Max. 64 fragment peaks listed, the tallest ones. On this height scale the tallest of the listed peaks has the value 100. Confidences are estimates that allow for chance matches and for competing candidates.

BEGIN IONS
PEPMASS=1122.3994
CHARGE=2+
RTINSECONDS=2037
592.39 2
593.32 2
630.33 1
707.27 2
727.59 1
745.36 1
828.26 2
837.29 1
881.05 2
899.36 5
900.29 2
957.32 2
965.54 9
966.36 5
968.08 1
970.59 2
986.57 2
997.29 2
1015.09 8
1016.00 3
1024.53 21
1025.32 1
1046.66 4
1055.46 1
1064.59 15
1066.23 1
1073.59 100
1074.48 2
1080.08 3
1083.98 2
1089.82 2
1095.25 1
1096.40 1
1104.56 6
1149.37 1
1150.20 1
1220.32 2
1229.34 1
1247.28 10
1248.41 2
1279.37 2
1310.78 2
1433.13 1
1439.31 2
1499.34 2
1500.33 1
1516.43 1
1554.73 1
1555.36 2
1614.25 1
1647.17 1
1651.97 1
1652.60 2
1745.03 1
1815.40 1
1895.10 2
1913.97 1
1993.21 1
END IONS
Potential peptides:
1. SQGPEMDT[Phospho]AS[Phospho]DEEDTSGLSK | near certain
Chemical formula: C81H132N22O46P2S
Theoretical neutral mass: 2242.7862 Da
Precursor mass error: -0.9 ppm
Explained intensity: 61%
Source protein: Ankyrin repeat domain 48 (Ankrd48, D3Z4K0)
Position in protein: 539-558
Protein's organism: Mus musculus
Measured neutral mass: 2242.784 Da
Residues whose order the peaks leave open: S1-Q2, G3-D7, T8-A9, S10-D11, E12-D14, T15-K20
Peak labels:
| m/z | ion |
|---|---|
| 1073.59 | precursor-H3PO4^2 |
| 1247.28 | y11 |
| 965.54 | y9 |
| 1015.09 | y18^2 |
| 899.36 | b9-H3PO4 |
| 966.36 | y9+i |
| 1248.41 | y11+i |
| 900.29 | b9-H3PO4+i |
| 592.39 | y6 |
| 1499.34 | y13 |
| 997.29 | b9 |
| 828.26 | b8-H3PO4 |
| 1439.31 | b13-H3PO4 |
| 1516.43 | y14-H3PO4 |
| 1066.23 | b10-H3PO4 |
| 1149.37 | y11-H3PO4 |
| 1500.33 | y13+i |

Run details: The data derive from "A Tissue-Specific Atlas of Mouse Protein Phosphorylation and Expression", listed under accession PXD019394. The sample analysed here came from Mus musculus. For digestion, trypsin was used. Fragmentation: CID; instrument: LTQ Orbitrap. Fragment masses are of low resolution, good to about 0.5 m/z.